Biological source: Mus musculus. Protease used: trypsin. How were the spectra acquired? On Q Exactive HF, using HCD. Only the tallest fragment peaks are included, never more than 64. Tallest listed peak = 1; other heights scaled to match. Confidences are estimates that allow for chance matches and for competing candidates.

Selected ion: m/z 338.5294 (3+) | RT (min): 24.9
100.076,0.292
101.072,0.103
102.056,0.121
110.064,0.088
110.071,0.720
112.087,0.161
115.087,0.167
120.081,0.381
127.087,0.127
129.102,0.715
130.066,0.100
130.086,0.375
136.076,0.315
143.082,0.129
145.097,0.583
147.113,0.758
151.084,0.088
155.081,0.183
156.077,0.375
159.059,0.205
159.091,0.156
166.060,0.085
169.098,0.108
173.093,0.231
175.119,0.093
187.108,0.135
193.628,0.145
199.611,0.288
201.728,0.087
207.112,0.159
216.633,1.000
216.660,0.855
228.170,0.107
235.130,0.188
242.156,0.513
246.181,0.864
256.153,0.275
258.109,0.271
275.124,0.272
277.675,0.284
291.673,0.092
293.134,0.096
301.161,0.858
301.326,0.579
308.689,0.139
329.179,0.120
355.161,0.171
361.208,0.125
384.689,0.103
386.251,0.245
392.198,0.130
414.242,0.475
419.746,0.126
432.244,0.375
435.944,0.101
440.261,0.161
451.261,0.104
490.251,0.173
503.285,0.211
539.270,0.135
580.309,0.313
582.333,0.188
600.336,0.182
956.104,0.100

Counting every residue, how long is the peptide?
The peptide has 10 residues.

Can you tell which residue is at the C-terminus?
Lysine, written K.

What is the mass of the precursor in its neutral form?
Neutral mass: 1012.566 Da; formula: (m/z − 1.00728) × 3.

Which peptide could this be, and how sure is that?
GSRLPAADVK (confidence 99%)

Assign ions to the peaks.
112.087 [imm. R-NH3] | 129.102 [y1-H2O] | 130.086 [y1-NH3] | 147.113 [y1] | 151.084 [b3 2+] | 228.170 [y2-H2O] | 246.181 [y2] | 256.153 [b5 2+] | 258.109 [AAD internal] | 291.673 [b6 2+] | 301.161 [b3] | 355.161 [PAAD internal] | 361.208 [y3] | 386.251 [a4] | 414.242 [b4] | 432.244 [y4] | 503.285 [y5] | 582.333 [b6] | 600.336 [y6]

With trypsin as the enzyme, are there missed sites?
The chain stayed uncut after R3, which makes 1.